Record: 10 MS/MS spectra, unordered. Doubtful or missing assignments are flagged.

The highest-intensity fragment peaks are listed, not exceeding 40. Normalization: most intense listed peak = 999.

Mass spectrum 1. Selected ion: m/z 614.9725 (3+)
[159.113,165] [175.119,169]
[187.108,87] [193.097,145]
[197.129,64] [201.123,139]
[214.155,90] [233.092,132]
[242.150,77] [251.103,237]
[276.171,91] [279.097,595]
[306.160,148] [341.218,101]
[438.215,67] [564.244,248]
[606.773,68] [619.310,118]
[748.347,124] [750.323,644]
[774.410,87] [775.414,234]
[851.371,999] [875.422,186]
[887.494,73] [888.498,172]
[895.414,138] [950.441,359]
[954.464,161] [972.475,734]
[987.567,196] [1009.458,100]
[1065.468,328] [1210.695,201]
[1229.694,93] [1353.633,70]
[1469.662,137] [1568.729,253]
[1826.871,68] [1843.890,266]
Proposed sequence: SVELEEALPPTSADGTAR
Estimated confidence: toss-up
Observed mass: 1841.896 Da
Assigned peaks: 175.12 (y1) | 875.42 (y9) | 438.22 (y9(2+)) | 972.48 (y10) | 187.11 (b2) | 954.46 (y10-H2O) | 159.11 (a2)

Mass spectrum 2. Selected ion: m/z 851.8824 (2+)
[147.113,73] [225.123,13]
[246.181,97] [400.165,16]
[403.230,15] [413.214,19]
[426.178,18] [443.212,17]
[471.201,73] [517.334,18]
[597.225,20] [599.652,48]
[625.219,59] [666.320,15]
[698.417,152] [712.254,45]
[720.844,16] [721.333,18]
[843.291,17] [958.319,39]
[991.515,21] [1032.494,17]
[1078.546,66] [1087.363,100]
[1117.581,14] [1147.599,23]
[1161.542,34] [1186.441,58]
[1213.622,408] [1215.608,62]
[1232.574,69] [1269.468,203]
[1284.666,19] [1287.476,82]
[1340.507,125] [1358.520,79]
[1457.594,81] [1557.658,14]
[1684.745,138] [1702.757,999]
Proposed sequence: [+42.0106]-SDQDHSMDEVTAVVK
Estimated confidence: near certain
Mods: acetylation on the N-terminus; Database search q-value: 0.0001; Observed mass: 1701.750 Da
Assigned peaks: 147.11 (y1) | 246.18 (y2) | 517.33 (y5) | 991.52 (y9) | 1078.55 (y10) | 1215.61 (y11) | 625.22 (b5) | 712.25 (b6) | 843.29 (b7) | 958.32 (b8) | 1087.36 (b9) | 1186.44 (b10) | 1287.48 (b11) | 1358.52 (b12) | 1457.59 (b13) | 720.84 (y13-H2O(2+)) | 721.33 (y13-NH3(2+)) | 1269.47 (b11-H2O) | 1340.51 (b12-H2O) | 597.23 (a5) | 1702.76 (precursor)

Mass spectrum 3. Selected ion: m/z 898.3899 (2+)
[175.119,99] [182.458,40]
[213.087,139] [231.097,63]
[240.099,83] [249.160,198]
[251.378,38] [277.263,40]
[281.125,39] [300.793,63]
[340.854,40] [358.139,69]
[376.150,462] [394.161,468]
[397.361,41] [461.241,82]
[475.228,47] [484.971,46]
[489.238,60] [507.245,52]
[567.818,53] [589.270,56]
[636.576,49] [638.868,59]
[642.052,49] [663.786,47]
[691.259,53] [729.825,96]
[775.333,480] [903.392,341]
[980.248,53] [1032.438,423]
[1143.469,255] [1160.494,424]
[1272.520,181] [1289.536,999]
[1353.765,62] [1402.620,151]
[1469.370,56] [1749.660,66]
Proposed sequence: ETYIEQEQGENANDR
Estimated confidence: near certain
Mods: none; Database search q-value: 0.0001; Observed mass: 1794.765 Da
Assigned peaks: 175.12 (y1) | 475.23 (y4) | 589.27 (y5) | 775.33 (y7) | 903.39 (y8) | 1032.44 (y9) | 1160.49 (y10) | 1289.54 (y11) | 1402.62 (y12) | 231.10 (b2) | 394.16 (b3) | 507.25 (b4) | 1143.47 (y10-NH3) | 1272.52 (y11-NH3) | 213.09 (b2-H2O) | 376.15 (b3-H2O) | 489.24 (b4-H2O)

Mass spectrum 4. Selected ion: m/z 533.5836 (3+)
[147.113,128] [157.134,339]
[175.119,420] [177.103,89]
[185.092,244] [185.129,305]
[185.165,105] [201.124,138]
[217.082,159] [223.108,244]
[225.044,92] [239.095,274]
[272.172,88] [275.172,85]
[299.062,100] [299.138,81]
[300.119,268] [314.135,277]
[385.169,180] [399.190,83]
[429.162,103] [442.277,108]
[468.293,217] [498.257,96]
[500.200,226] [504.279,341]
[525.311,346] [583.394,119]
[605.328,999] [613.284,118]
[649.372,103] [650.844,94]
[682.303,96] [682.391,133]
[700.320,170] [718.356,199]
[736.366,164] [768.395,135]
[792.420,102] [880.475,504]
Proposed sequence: DPTDALSYMTTQQK
Estimated confidence: near certain
Mods: none; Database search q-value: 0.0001; Observed mass: 1597.729 Da
Assigned peaks: 147.11 (y1) | 275.17 (y2) | 504.28 (y4) | 605.33 (y5) | 736.37 (y6) | 314.14 (b3) | 429.16 (b4) | 500.20 (b5) | 613.28 (b6) | 700.32 (b7) | 718.36 (y6-H2O) | 682.30 (b7-H2O) | 185.09 (a2) | 385.17 (internal-PTDA) | 498.26 (internal-PTDAL)

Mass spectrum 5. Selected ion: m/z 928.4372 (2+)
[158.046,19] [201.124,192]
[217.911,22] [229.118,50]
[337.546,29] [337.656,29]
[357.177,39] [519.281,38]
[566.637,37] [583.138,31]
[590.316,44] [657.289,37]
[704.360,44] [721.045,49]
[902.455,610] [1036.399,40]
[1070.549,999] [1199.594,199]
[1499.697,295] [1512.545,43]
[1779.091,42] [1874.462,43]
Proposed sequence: DLQGGGEEPAPTGGASGDLK
Estimated confidence: very likely
Mods: none; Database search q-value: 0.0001; Observed mass: 1854.860 Da
Assigned peaks: 519.28 (y5) | 590.32 (y6) | 704.36 (y8) | 902.46 (y10) | 1070.55 (y12) | 1199.59 (y13) | 1499.70 (y17) | 229.12 (b2) | 357.18 (b3) | 657.29 (b7) | 201.12 (a2)

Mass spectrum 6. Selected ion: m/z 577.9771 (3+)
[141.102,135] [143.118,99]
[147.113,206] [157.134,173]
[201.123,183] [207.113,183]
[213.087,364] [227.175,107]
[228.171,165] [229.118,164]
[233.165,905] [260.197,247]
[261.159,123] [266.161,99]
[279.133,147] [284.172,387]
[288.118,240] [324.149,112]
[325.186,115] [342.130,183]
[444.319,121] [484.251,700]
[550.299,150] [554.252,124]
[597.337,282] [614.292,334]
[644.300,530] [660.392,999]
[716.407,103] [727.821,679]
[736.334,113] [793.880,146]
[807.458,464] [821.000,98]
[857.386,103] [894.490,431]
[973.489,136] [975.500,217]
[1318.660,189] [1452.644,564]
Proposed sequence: VKPAPDETSFSEALLK
Estimated confidence: very likely
Mods: none; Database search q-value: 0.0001; Observed mass: 1730.909 Da
Assigned peaks: 147.11 (y1) | 260.20 (y2) | 444.32 (y4) | 660.39 (y6) | 807.46 (y7) | 894.49 (y8) | 228.17 (b2) | 1318.66 (y12-H2O) | 288.12 (internal-SEA) | 342.13 (internal-PDE)

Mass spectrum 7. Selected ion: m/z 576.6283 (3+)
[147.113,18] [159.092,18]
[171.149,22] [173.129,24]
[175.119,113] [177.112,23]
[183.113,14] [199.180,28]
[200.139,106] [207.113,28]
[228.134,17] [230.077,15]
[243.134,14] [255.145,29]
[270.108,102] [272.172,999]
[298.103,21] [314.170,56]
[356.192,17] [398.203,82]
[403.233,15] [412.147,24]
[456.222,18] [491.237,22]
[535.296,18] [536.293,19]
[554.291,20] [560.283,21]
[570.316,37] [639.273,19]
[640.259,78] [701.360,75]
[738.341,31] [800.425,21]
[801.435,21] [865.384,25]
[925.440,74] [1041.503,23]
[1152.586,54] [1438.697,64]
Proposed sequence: QGEDNLVFGVKPGDPR
Estimated confidence: very likely
Mods: none; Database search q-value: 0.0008; Observed mass: 1726.863 Da
Assigned peaks: 175.12 (y1) | 272.17 (y2) | 536.29 (y10(2+)) | 800.43 (y15(2+)) | 255.15 (y2-NH3) | 298.10 (b3-NH3) | 412.15 (b4-H2O) | 639.27 (b6-H2O) | 640.26 (b6-NH3) | 738.34 (b7-H2O) | 1041.50 (b10-H2O) | 1438.70 (b14-H2O) | 200.14 (internal-NL-CO) | 228.13 (internal-NL) | 230.08 (internal-DN) | 270.11 (internal-PGD) | 398.20 (internal-KPGD) | 403.23 (internal-VFGV)

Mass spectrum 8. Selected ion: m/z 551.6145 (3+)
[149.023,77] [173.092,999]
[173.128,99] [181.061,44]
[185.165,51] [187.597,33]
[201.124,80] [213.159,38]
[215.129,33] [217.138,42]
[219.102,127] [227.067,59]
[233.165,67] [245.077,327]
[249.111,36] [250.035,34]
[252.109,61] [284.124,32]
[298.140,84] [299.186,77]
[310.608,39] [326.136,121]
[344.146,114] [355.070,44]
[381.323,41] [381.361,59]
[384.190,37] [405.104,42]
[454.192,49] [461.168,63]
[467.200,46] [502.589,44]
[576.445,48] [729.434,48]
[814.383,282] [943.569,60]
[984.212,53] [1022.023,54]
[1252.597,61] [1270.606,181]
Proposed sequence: EDVLSFIQSHNPLGP
Estimated confidence: very likely
Mods: none; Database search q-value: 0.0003; Observed mass: 1651.822 Da
Assigned peaks: 173.09 (y2) | 245.08 (b2) | 344.15 (b3) | 1270.61 (b11) | 227.07 (b2-H2O) | 326.14 (b3-H2O) | 1252.60 (b11-H2O) | 173.13 (internal-LS-CO) | 185.17 (internal-VL-CO) | 201.12 (internal-LS) | 213.16 (internal-VL) | 252.11 (internal-HN) | 467.20 (internal-QSHN)

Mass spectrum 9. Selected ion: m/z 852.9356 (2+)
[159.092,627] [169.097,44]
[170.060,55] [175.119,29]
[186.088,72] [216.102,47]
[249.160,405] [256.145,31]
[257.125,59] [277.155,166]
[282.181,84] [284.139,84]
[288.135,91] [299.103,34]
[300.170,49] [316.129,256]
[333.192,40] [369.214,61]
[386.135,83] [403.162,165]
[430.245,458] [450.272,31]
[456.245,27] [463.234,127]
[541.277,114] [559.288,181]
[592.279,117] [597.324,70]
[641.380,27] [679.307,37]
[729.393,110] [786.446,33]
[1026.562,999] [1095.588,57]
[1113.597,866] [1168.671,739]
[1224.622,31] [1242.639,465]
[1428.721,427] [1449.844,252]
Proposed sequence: YLWESPSLAVEPWK
Estimated confidence: near certain
Mods: none; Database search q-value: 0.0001; Observed mass: 1703.857 Da
Assigned peaks: 333.19 (y2) | 430.25 (y3) | 559.29 (y4) | 729.39 (y6) | 1026.56 (y9) | 1113.60 (y10) | 1242.64 (y11) | 1428.72 (y12) | 277.16 (b2) | 463.23 (b3) | 592.28 (b4) | 679.31 (b5) | 541.28 (y4-H2O) | 1095.59 (y10-H2O) | 1224.62 (y11-H2O) | 249.16 (a2) | 256.15 (internal-PW-CO) | 284.14 (internal-PW) | 288.14 (internal-WE-CO) | 300.17 (internal-LW) | 316.13 (internal-WE) | 369.21 (internal-PSLA) | 403.16 (internal-WES) | 597.32 (internal-PSLAVE) | 159.09 (imm W)

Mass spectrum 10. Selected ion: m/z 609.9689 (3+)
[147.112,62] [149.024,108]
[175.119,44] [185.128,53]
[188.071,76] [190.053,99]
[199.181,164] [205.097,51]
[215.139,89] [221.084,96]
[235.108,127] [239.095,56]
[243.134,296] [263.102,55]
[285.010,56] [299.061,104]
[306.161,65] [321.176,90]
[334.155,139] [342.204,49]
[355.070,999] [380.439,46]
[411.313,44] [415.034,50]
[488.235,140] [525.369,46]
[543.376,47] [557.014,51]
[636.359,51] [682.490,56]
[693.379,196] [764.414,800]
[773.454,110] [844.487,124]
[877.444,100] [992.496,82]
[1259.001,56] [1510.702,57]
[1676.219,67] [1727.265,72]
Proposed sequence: FWQDLM[+15.9949]NIAGTTLSSK
Estimated confidence: very likely
Mods: oxidation on M6; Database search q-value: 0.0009; Observed mass: 1826.885 Da
Assigned peaks: 147.11 (y1) | 321.18 (y3) | 636.36 (y6) | 693.38 (y7) | 764.41 (y8) | 334.16 (b2) | 306.16 (a2)

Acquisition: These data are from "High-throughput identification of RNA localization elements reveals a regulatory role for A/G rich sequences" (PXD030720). This sample is of Mus musculus origin. Enzyme: trypsin. The instrument was Q Exactive HF. Processing: isotope clusters collapsed and converted to charge 1; other peaks left as measured.